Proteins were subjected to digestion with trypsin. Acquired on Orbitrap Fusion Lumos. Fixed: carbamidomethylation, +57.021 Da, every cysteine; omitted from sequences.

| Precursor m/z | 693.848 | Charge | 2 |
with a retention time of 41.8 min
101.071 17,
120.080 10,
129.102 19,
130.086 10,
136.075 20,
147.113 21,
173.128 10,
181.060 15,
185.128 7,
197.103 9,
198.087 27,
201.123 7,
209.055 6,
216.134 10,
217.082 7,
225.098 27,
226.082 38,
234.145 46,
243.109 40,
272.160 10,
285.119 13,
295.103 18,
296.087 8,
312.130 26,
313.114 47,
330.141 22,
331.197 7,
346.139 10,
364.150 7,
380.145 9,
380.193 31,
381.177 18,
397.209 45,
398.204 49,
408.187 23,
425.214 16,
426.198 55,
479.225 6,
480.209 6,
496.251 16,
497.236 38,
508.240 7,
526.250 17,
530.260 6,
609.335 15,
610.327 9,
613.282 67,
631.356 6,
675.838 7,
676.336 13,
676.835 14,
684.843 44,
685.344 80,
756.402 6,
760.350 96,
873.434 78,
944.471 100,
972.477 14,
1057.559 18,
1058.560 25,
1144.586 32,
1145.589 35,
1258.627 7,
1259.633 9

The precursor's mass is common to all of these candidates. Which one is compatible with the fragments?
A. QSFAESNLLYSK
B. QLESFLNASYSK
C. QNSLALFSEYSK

Select C (QNSLALFSEYSK). Tally of matched b and y ions: 4 for A, 4 for B and 13 for C.

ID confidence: confident
Assignments: y8 944.471; y6 760.350; y7 873.434; y5 613.282; b4-NH3 426.198; b3-NH3 313.114; y2 234.145; y3 397.209; p-H2O(2+) 684.843; b2 243.109; b5-NH3 497.236; b2-NH3 226.082; y10 iso1 1145.589; y10 1144.586; b2-H2O 225.098; b3-H2O 312.130; b3 330.141; y1 147.113; imm. Y 136.075; y1-H2O 129.102; y9 1057.559; y4 526.250; a1 101.071; b5-H2O 496.251; b4-H2O 425.214; b6-H2O 609.335; b9-H2O 972.477; y2-H2O 216.134; SLA internal 272.160; y1-NH3 130.086; FSE-H2O internal 346.139; imm. F 120.080; SL-CO internal 173.128; y11 iso1 1259.633; SEY internal 380.145; FSE internal 364.150; y11 1258.627; SL internal 201.123; SE internal 217.082; y4-H2O 508.240; LA internal 185.128; b7-H2O 756.402